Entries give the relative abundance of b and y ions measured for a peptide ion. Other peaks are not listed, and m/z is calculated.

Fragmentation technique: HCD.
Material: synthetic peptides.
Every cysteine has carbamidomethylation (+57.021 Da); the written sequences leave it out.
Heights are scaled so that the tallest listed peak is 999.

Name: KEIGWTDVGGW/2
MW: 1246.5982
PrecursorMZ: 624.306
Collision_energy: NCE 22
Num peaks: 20
205.10 999 y1
258.14 50 b2
262.12 679 y2
319.14 619 y3
371.23 260 b3
418.21 180 y4
428.25 80 b4
493.75 20 b9++
522.26 50 b10++
533.24 150 y5
614.33 829 b5
634.28 689 y6
715.38 180 b6
820.36 50 y7
830.40 200 b7
877.38 150 y8
929.47 729 b8
986.49 480 b9
990.47 110 y9
1043.52 759 b10

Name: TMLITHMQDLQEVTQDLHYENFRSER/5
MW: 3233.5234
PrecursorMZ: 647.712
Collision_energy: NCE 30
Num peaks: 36
175.12 101 y1
233.10 484 b2
346.18 111 b3
391.19 20 y3
404.71 30 y6++
413.20 71 y9+++
450.89 61 y10+++
469.23 30 y7++
489.23 40 y11+++
531.92 30 y12+++
536.25 30 b9++
550.76 182 y8++
565.60 232 y13+++
598.62 101 y14+++
619.29 293 y9++
641.64 61 y15+++
675.83 414 y10++
684.32 20 y16+++
694.36 10 y5
697.37 20 b6
733.34 363 y11++
797.37 444 y12++
808.41 30 y6
821.40 30 b14++
828.41 30 b7
846.73 20 y20+++
847.90 999 y13++
892.41 40 y21+++
897.43 333 y14++
926.10 40 y22+++
961.95 293 y15++
1025.98 101 y16++
1071.50 61 b9
1082.52 50 y17++
1140.04 30 y18++
1184.58 20 b10

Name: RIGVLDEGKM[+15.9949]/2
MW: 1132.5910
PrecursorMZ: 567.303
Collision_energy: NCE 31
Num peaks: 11
166.05 999 y1
294.15 214 y2
351.17 285 y3
426.28 214 b4
480.21 214 y4
484.78 143 b9++
539.37 285 b5
654.39 928 b6
783.44 714 b7
840.46 856 b8
968.55 642 b9

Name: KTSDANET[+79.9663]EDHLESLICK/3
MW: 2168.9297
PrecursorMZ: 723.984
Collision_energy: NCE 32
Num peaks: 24
147.11 247 y1
230.15 67 b2
307.14 999 y2
420.23 146 y3
432.21 135 b4
500.27 146 y8++
533.31 67 y4
557.78 67 y9++
617.29 56 b6
620.34 213 y5
622.30 79 y10++
654.74 101 b11++
746.33 101 b7
749.39 370 y6
775.80 56 b13++
819.32 112 b14++
862.47 258 y7
869.87 90 y14++
875.86 56 b15++
970.90 90 y16++
999.53 79 y8
1021.42 101 y17++
1114.56 90 y9
1243.60 56 y10

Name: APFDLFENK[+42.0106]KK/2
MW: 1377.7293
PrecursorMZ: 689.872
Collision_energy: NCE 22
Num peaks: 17
147.11 270 y1
169.10 110 b2
275.21 60 y2
431.19 500 b4
544.28 210 b5
559.36 190 y4
605.83 579 y9++
654.35 999 y10++
688.40 260 y5
691.34 70 b6
820.39 220 b7
835.47 450 y6
948.55 210 y7
1063.58 250 y8
1104.54 100 b9
1210.65 400 y9
1232.63 220 b10

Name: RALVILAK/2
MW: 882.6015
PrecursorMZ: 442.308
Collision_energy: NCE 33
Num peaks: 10
147.11 579 y1
218.15 390 y2
277.19 10 b5++
331.23 80 y3
333.74 10 b6++
341.23 80 b3
440.30 490 b4
553.38 999 b5
666.47 599 b6
737.50 330 b7

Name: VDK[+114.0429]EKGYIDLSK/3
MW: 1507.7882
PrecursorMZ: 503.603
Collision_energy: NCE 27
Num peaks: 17
147.11 60 y1
215.10 100 b2
234.14 80 y2
347.23 100 y3
357.69 30 b5++
462.26 130 y4
467.74 20 b7++
526.78 30 y9++
575.34 90 y5
581.79 60 b9++
586.28 30 b4
647.85 380 y10++
705.37 999 y11++
738.40 40 y6
795.42 130 y7
923.52 30 y8
934.46 20 b7